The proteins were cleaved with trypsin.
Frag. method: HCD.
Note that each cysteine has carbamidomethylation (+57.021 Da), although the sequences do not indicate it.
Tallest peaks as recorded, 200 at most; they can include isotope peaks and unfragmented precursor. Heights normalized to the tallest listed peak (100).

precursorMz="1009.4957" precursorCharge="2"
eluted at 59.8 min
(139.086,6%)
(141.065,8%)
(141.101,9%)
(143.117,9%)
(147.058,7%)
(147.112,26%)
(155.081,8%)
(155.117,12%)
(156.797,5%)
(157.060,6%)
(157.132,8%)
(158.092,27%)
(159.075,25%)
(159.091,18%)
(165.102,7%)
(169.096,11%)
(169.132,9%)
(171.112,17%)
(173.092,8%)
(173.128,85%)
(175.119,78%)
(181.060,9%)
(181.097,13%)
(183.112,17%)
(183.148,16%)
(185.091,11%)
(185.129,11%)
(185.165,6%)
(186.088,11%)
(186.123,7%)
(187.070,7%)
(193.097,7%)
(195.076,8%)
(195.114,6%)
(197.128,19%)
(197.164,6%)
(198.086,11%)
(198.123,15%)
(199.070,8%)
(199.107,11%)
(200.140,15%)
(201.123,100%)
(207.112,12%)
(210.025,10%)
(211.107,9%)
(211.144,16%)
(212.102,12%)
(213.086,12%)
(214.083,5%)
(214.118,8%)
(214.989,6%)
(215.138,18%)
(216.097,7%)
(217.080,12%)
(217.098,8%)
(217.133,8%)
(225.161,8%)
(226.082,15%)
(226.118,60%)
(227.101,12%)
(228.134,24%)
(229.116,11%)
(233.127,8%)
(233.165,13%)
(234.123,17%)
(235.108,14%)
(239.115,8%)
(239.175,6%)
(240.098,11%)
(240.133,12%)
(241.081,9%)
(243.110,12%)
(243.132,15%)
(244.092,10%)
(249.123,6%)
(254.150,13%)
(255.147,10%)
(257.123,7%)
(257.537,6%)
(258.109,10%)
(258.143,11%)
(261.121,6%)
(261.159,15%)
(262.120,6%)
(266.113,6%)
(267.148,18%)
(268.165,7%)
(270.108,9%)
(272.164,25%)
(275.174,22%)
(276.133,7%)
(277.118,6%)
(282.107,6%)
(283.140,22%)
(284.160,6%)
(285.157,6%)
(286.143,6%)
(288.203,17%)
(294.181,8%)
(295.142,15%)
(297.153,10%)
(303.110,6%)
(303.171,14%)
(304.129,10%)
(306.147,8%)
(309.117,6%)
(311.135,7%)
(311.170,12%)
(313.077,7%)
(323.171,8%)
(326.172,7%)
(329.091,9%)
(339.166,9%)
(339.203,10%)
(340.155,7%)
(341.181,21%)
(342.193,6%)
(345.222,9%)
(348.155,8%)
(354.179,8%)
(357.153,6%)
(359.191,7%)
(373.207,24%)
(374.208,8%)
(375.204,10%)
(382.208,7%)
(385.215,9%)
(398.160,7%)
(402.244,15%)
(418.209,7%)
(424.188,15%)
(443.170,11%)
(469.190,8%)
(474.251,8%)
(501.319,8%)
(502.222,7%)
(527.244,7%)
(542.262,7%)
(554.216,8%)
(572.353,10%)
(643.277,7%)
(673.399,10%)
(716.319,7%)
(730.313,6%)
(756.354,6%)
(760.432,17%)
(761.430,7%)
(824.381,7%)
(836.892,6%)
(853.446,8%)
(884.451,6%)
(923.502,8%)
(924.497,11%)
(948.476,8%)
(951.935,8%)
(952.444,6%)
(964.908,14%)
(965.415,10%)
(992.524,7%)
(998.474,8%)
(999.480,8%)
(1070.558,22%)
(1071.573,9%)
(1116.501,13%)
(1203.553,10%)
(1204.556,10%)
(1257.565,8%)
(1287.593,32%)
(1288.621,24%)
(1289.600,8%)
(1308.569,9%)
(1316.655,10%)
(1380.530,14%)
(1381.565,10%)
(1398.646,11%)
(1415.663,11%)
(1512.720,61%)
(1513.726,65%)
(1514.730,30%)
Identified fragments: b2 201.123; a2 173.128; y1 175.119; y14+i 1513.726; y14 1512.720; y12 1287.593; y14+2i 1514.730; y1-NH3 158.092; b3 272.164; int. AVG 228.134; y10 1070.558; int. PQG 283.140; b4-H2O 341.181; y2 288.203; y8 760.432; b2-H2O 183.112; y4 402.244; b3-H2O 254.150; int. PQGC 443.170; y13 1415.663; y13-NH3 1398.646; y6 572.353; y7 673.399; y3 345.222; y4-NH3 385.215; y9 923.502; y5 501.319; int. VGG 214.118; y8+i 761.430; b4 359.191; int. AVGG 285.157
Peptide call: SLASFPQGCFYSTAVGGLR - 99%
PTMs: only the fixed ones
Calculated monoisotopic mass: 2016.9727 Da
Share of listed intensity explained: 34%
Bonds covered: 16 of 18
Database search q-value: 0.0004
Measured neutral mass: 2016.977 Da
Residues whose order the peaks leave open: S1-L2, G8-C9